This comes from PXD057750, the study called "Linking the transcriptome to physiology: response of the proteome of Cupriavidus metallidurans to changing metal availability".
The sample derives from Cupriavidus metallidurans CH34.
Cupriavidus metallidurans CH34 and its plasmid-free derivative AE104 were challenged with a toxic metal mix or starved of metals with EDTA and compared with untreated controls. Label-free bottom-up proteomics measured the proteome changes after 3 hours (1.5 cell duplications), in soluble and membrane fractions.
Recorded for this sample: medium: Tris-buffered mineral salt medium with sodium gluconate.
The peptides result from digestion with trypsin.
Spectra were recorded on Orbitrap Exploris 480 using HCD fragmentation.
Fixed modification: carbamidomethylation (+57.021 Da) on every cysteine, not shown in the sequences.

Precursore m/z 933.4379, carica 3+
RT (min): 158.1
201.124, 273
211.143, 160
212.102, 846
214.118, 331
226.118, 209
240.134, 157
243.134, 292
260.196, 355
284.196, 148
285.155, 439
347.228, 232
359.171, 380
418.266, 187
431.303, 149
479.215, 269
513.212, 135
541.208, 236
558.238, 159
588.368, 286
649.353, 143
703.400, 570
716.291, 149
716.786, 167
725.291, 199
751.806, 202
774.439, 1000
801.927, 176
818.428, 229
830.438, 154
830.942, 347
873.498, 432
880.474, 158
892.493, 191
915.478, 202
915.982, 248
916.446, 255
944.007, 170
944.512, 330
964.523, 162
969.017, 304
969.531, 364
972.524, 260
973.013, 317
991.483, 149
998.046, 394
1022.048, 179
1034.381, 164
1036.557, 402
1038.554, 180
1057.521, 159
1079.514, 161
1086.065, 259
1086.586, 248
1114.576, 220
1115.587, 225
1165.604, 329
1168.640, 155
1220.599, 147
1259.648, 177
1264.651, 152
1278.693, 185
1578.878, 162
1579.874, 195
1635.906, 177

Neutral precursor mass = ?
(m/z − 1.00728) × 3 = 2797.292 Da.

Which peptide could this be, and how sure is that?
QGGEWMETDWQTALEYVAN[Deamidated]GLASIK
Confidence: 99%
Competing matches: none

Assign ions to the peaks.
201.124	y4-17^2+
260.196	y2
347.228	y3
418.266	y4
541.208	b5-17
558.238	b5
588.368	y6
703.400	y7
774.439	y8
873.498	y9
1034.381	b9
1036.557	y10
1165.604	y11
1278.693	y12